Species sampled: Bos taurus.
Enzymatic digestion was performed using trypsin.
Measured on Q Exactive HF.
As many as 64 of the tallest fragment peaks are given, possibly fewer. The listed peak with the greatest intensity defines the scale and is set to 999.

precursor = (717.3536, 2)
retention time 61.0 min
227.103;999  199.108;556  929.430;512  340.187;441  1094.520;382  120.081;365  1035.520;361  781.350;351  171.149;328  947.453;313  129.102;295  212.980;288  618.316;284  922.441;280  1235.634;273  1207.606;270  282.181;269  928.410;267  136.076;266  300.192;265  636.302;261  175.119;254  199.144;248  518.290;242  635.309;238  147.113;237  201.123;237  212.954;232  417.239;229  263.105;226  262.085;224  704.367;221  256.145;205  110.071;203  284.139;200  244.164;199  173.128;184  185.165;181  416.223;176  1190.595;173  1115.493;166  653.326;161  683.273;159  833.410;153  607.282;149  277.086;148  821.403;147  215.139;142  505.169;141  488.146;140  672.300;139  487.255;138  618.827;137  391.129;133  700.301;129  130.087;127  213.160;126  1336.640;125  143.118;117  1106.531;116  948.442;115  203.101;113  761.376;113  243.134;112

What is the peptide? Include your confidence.
PELFNEWTGNVK
Assignment confidence: 99%

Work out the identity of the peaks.
120.08 immonium F, 129.10 y1-H2O, 130.09 y1-NH3, 147.11 y1, 199.11 a2, 227.10 b2, 340.19 b3, 417.24 y4, 487.26 b4, 518.29 y5, 704.37 y6, 833.41 y7, 929.43 y8-H2O, 947.45 y8, 1094.52 y9, 1190.60 y10-NH3, 1207.61 y10, 1336.64 y11

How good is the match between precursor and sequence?
Theory gives m/z 717.3566; the error is then -4.2 ppm.

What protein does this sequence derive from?
Aspartate aminotransferase, cytoplasmic (GOT1, P33097), residues 314 to 325.